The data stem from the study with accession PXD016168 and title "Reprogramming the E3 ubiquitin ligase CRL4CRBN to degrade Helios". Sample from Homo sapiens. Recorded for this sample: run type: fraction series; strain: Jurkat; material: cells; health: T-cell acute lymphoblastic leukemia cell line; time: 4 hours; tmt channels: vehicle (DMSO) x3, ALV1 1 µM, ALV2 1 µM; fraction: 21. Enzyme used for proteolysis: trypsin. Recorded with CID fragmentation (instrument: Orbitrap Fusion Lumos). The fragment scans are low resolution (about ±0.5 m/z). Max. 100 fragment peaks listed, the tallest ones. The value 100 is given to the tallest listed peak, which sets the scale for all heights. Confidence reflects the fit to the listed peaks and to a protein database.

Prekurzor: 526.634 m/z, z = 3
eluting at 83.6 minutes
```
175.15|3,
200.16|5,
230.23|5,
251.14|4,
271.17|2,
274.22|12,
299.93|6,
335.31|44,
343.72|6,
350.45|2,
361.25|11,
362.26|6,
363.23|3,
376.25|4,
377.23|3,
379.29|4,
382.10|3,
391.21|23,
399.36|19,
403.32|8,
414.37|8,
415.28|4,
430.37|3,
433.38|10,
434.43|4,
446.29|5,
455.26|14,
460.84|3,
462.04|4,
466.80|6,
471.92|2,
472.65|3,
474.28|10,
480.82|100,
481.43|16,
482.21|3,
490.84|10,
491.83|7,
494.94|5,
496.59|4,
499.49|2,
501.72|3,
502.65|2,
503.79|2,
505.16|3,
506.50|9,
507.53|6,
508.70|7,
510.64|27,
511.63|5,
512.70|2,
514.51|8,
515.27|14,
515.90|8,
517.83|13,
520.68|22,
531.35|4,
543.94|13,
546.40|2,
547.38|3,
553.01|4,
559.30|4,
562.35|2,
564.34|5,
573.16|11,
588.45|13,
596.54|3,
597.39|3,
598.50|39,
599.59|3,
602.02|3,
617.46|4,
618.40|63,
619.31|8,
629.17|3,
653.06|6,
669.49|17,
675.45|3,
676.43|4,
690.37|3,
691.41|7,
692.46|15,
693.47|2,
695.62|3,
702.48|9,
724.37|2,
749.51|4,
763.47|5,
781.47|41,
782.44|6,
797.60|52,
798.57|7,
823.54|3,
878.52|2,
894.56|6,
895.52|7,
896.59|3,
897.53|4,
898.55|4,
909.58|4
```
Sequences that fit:
1) [+229.1629]-ALIAAQYSGAQ[+0.9840]VR (99%)
Mods: a TMT 6/10/11-plex tag on the N-terminus and deamidation on Q11; Molecular formula: C67[13C]4H117N18[15N]O21; Share of listed intensity explained: 59%; Species: Homo sapiens; Observed mass: 1576.880 Da; Residues whose order the peaks leave open: A1-L2, I3-A4
Ions assigned: 480.82 [b7 2+]; 618.40 [y6]; 797.60 [b6]; 335.31 [b5 2+]; 781.47 [y7]; 598.50 [b4]; 391.21 [y7 2+]; 520.68 [prec-H2O 3+]; 399.36 [b6 2+]; 669.49 [b5]; 455.26 [y8 2+]; 588.45 [b10 2+]; 543.94 [b9-H2O 2+]; 274.22 [y2]; 474.28 [y4]; 490.84 [y9 2+]; 702.48 [b12 2+]; 403.32 [y3]; 619.31 [y6 isotope]; 414.37 [b2]; 798.57 [b6 isotope]; 782.44 [y7 isotope]; 531.35 [y5]; 909.58 [y8]; 599.59 [b4 isotope]; 175.15 [y1]; 499.49 [a3]